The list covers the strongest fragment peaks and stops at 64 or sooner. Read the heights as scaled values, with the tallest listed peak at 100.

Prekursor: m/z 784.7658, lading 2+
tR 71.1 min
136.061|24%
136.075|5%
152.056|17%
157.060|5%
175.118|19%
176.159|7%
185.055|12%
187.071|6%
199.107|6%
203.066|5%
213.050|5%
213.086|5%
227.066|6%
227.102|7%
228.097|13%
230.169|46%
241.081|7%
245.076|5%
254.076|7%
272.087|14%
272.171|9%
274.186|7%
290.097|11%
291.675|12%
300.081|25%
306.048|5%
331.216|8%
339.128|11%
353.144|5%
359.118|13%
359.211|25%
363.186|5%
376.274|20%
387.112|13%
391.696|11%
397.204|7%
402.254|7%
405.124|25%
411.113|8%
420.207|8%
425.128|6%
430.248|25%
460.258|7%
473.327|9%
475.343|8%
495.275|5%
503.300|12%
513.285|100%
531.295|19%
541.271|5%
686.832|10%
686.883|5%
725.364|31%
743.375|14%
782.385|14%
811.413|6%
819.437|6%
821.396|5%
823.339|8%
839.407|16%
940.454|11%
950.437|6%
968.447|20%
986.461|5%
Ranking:
  (tmt)-EAT(ph)PDGGEDS(ph)DS, probability 0.55
  (tmt)-EAT(ph)PDGGEDSDS(ph), probability 0.45
Positional isomers that this scan does not fully resolve.
Protein match: Dysbindin (DTNBP1, Q96EV8); Residues: 340-351
Peak assignments, assuming the first: 513.285 b3-98, 230.169 tag ion, 725.364 b5-98, 430.248 b2, 359.211 b1, 405.124 y4-98, 968.447 b8-98, 839.407 b7-98, 782.385 b6-98, 359.118 int. DGGE, 290.097 y3-98, 823.339 b5, 331.216 a1, 402.254 a2, 203.066 y2-18

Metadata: The sample material stems from Homo sapiens. Experimental condition: material: cells; medium: IMDM with GlutaMAX and 10% fetal bovine serum; extract: pSer/pThr phosphopeptides (Ti4+-IMAC). Cleavage enzyme: trypsin. Fragment spectra were generated by HCD and measured on Q Exactive Plus.